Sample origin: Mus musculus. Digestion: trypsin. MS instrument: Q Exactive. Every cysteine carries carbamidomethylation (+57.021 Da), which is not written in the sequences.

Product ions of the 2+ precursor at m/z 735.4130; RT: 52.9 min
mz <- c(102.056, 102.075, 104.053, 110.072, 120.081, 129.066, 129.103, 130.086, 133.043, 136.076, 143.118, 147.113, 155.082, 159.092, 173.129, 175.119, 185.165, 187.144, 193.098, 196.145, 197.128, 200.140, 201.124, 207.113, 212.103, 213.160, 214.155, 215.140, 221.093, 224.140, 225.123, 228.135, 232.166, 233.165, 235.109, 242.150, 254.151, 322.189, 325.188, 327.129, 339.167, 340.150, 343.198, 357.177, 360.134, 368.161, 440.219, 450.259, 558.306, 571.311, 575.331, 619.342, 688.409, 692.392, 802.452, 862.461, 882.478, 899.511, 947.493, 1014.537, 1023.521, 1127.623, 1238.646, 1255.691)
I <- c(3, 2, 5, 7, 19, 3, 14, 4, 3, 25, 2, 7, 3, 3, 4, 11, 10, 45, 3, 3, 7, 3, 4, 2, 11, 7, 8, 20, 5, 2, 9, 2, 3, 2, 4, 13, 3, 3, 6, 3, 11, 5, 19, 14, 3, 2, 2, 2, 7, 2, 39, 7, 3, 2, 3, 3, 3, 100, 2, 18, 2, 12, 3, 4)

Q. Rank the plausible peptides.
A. TLQLDPNIPGVFR [0.99]

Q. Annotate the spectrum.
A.
120.081  imm(F)
155.082  int PG
175.119  y1
187.144  a2
197.128  b2-H2O
200.140  int NI-CO
212.103  int PN
214.155  int LQ-CO
215.140  b2
228.135  int NI
242.150  int LQ
254.151  int PGV
322.189  y2
325.188  b3-H2O
327.129  int DPN
343.198  b3
357.177  int QLD
450.259  y8^2
558.306  y5-NH3
571.311  b5
575.331  y5
619.342  y11-H2O^2
688.409  y6
802.452  y7
882.478  y8-NH3
899.511  y8
1014.537  y9
1127.623  y10
1238.646  y11-NH3
1255.691  y11

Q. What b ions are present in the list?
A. b2, b3 and b5.